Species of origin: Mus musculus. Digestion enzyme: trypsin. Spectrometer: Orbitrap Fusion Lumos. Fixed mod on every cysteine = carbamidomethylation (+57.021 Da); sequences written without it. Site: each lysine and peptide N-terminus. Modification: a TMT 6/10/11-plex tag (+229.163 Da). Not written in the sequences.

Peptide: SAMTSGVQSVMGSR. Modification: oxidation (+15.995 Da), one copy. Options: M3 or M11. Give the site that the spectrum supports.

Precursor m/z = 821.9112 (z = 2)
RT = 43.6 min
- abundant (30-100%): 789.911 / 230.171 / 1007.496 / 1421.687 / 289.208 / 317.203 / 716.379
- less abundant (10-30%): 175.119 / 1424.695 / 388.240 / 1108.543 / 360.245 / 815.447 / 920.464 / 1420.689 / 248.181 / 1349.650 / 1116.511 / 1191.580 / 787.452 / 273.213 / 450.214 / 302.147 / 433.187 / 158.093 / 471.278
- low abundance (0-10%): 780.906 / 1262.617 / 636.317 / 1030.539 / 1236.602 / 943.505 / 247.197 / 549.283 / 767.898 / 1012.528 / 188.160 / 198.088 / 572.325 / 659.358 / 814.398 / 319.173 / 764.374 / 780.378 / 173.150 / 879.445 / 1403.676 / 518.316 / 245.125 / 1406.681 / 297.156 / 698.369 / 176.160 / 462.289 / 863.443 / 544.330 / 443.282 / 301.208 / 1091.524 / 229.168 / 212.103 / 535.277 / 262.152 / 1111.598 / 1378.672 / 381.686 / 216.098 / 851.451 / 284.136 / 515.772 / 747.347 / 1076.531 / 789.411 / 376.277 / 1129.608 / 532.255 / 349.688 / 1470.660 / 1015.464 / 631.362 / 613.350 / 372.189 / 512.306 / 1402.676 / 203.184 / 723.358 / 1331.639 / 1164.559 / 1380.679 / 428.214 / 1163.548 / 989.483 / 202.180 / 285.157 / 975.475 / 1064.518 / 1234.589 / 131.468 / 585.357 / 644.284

The modified site is M3, giving SAM[Oxidation]TSGVQSVMGSR. Evidence: y4 at 450.214, y9 at 920.464 and y11 at 1108.543. Fits M3. Does not fit M11.

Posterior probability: 0.99
Ion assignments: 789.911 [parent-CH4SO++], 230.171 [whole tag], 289.208 [a1], 317.203 [b1], 716.379 [b6-CH4SO], 175.119 [y1], 388.240 [b2], 1108.543 [y11], 360.245 [a2], 815.447 [b7-CH4SO], 920.464 [y9], 1191.580 [y12-CH4SO], 450.214 [y4], 302.147 [y3-NH3], 433.187 [y4-NH3], 158.093 [y1-NH3], 471.278 [b3-CH4SO], 1262.617 [y13-CH4SO], 1030.539 [b9-CH4SO], 943.505 [b8-CH4SO], 549.283 [y5], 572.325 [b4-CH4SO], 659.358 [b5-CH4SO], 319.173 [y3], 764.374 [y7], 780.378 [b6], 879.445 [b7], 245.125 [y2-NH3], 863.443 [y8], 1091.524 [y11-NH3], 535.277 [b3], 262.152 [y2], 851.451 [a7], 747.347 [y7-NH3], 1076.531 [b9-H2O], 1129.608 [b10-CH4SO], 532.255 [y5-NH3], 372.189 [SGVQ internal], 723.358 [b5], 285.157 [GVQ internal]